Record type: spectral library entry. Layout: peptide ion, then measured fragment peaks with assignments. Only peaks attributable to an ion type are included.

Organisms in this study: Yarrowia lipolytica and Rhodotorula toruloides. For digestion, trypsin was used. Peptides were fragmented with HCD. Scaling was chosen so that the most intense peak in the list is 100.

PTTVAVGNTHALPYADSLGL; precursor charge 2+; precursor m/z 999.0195
171.1120 (7) (a2+)
173.1273 (5) (internal TV-CO)
181.0977 (4) (b2-H2O+)
199.1065 (7) (b2+)
201.1229 (5) (internal TV)
282.1443 (13) (b3-H2O+)
300.1556 (7) (b3+)
302.2067 (5) (y3+)
332.1609 (6) (internal PYA)
371.2289 (10) (y4-H2O+)
381.2131 (9) (b4-H2O+)
399.2231 (11) (b4+)
442.2660 (4) (a5+)
447.1880 (15) (internal PYAD)
452.2487 (8) (b5-H2O+)
470.2614 (21) (b5+)
534.2206 (9) (internal PYADS)
569.3291 (11) (b6+)
647.3054 (9) (internal PYADSL)
711.8668 (4) (b14++)
747.3867 (8) (b15++)
804.9030 (18) (b16++)
817.4125 (5) (y8-H2O+)
835.4207 (49) (y8+)
839.4156 (30) (b17-H2O++)
848.4196 (28) (b17++)
890.9590 (8) (y18-H2O++)
895.9559 (11) (b18-H2O++)
904.9542 (8) (b18++)
933.4644 (6) (b19++)
948.4966 (9) (y9+)
978.5026 (8) (b10+)
990.0091 (6) (prec-H2O++)
1049.5355 (20) (b11+)
1134.6169 (4) (a12+)
1144.5974 (6) (b12-H2O+)
1162.6206 (100) (b12+)
1371.6976 (4) (y13+)
1410.6924 (5) (y14-H2O+)
1422.7336 (11) (b14+)
1428.7080 (25) (y14+)
1493.7740 (11) (b15+)
1527.7706 (13) (y15+)
1598.8138 (16) (y16+)
1608.8021 (7) (b16+)
Posterior probability: 99%